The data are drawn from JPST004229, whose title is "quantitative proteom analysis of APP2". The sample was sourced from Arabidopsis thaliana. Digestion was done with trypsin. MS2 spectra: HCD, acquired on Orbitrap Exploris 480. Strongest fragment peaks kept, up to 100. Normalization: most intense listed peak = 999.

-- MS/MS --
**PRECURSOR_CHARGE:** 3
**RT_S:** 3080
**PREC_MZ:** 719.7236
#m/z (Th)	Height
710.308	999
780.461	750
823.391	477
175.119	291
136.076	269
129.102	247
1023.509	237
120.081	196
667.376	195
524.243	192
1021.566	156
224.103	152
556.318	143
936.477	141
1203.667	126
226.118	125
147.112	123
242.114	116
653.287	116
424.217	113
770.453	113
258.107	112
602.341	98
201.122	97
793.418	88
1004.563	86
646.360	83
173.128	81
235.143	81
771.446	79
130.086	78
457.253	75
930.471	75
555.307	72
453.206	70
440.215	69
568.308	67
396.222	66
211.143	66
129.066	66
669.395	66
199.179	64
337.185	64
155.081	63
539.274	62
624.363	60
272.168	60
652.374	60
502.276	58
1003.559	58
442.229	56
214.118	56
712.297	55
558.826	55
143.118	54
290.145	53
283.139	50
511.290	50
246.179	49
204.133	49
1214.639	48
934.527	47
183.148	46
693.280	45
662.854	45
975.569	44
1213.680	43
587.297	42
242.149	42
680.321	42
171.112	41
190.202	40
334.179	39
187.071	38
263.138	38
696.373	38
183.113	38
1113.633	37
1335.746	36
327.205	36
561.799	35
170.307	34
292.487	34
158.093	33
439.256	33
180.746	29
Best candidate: KPQDVVLPGSLSLLGEAYDR, very high
Calculated monoisotopic mass: 2156.1477 Da | Precursor mass error: +0.6 ppm | Bond coverage: 15 of 19 | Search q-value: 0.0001 | Neutral mass: 2156.149 Da | Stretches of unproven order: K1-V5
Fragment ions: Imm-Y 136.076, internal LG-CO 143.118, internal PG 155.081, y(1)-NH3 158.093, internal LG 171.112, internal SL-CO 173.128, y(1) 175.119, internal SL-H2O 183.113, internal LP-CO 183.148, internal GE 187.071, internal SL 201.122, internal LP 211.143, internal PGS-H2O 224.103, b(4)-H2O++ 226.118, internal PGS 242.114, internal GEA 258.107, y(2) 290.145, b(3)-NH3 337.185, b(8)++ 439.256, internal PQDV 440.215, internal QDVV 442.229, y(3) 453.206, b(10)-H2O++ 502.276, b(10)++ 511.290, y(4) 524.243, b(11)-H2O++ 558.826, b(5) 568.308, b(12)-H2O++ 602.341, y(5) 653.287, b(6) 667.376, y(6)-NH3 693.280, y(6) 710.308, b(7) 780.461, y(7) 823.391, b(9) 934.527, y(8) 936.477, b(10)-H2O 1003.559, b(10) 1021.566, y(9) 1023.509, b(12)-H2O 1203.667